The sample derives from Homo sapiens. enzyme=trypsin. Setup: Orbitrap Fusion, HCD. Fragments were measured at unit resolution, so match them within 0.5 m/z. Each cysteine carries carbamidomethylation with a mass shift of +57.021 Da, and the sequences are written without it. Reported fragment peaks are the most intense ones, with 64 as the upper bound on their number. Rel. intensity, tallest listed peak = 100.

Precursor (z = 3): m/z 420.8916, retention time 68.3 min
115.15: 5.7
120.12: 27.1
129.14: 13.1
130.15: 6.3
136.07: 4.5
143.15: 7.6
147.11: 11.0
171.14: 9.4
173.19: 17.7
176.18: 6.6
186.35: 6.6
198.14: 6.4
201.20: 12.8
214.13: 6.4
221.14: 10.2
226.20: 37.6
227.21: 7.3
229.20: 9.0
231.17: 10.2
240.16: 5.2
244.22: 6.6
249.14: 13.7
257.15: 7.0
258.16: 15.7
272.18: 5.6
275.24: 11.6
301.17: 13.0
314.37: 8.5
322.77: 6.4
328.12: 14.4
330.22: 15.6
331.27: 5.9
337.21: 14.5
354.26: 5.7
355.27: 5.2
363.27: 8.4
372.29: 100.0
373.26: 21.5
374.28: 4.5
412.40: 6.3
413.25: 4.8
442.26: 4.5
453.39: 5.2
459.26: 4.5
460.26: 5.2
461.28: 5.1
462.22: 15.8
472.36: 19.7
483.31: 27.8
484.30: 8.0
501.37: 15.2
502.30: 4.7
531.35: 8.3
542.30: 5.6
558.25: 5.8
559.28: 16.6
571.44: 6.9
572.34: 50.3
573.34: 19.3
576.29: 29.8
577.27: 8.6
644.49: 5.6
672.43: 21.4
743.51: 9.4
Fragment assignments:
147.11  y1 +K
275.24  y2 +Q
372.29  y3 +P
501.37  y4 +E
572.34  y5 +A
249.14  b2 +FT
462.22  b4 +VN
576.29  b5 +N
129.14  y1-H2O
257.15  y2-H2O
258.16  y2-NH3
354.26  y3-H2O
483.31  y4-H2O
231.17  b2-H2O
330.22  b3-H2O
221.14  a2
120.12  imm. F
373.26  y3+i
502.30  y4+i
573.34  y5+i
577.27  b5+i
Match: FTVNNLAEPQK, probability 0.99
PTMs: none
Molecular formula: C56H89N15O18
Theoretical neutral mass: 1259.6510 Da
Error: +1.6 ppm
Explained intensity: 53%
Source protein: Coagulation factor V (F5, P12259)
Protein positions: 786-796
Protein's organism: Homo sapiens
Neutral mass: 1259.653 Da
Residues the ladder does not order: F1-T2, V3-N4